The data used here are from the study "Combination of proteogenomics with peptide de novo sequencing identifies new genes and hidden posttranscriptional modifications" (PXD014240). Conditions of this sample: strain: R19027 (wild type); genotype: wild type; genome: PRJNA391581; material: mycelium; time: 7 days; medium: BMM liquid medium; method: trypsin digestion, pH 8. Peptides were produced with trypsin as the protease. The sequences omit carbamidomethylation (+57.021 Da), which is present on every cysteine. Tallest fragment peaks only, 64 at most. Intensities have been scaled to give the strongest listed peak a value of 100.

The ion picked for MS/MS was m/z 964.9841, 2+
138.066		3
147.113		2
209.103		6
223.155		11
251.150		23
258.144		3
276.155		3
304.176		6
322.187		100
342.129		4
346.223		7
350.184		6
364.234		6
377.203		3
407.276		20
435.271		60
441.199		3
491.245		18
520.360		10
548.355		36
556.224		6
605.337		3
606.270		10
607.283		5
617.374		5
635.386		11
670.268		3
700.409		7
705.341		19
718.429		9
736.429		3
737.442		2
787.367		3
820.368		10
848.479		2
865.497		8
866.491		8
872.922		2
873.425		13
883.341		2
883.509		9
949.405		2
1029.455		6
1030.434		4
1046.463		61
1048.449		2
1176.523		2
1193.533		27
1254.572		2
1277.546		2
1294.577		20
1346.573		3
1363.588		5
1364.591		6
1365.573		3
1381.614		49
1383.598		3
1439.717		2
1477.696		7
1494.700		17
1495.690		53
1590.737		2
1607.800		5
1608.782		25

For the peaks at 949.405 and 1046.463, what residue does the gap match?
The gap is 97.058, which matches proline (P), residue mass 97.053.

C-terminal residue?
Residue: lysine (K).

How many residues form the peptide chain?
Peptide length = 17 residues.

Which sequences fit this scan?
IAHLLSTFPEDVDNTEK
Reliability: near certain

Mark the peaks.
147.11 y1, 276.16 y2, 377.20 y3, 491.25 y4, 606.27 y5, 705.34 y6, 820.37 y7, 949.41 y8, 1046.46 y9, 1193.53 y10, 1294.58 y11, 1381.61 y12, 1494.70 y13, 872.92 y15^2, 322.19 b3, 435.27 b4, 548.36 b5, 635.39 b6, 736.43 b7, 883.51 b8, 258.14 y2-H2O, 1277.55 y11-NH3, 1364.59 y12-NH3, 304.18 b3-H2O, 617.37 b6-H2O, 718.43 b7-H2O, 865.50 b8-H2O, 407.28 a4, 520.36 a5, 209.10 AH internal, 223.16 HL-CO internal, 251.15 HL internal, 342.13 PED internal, 364.23 HLL internal, 441.20 PEDV internal, 556.22 PEDVD internal, 670.27 PEDVDN internal

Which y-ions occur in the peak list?
y1, y2, y3, y4, y5, y6, y7, y8, y9, y10, y11, y12, y13 and y15.

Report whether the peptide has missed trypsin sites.
Zero missed sites.

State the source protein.
Uncharacterized protein (SMACR_03939, A0A8S9A350), residues 160 to 176.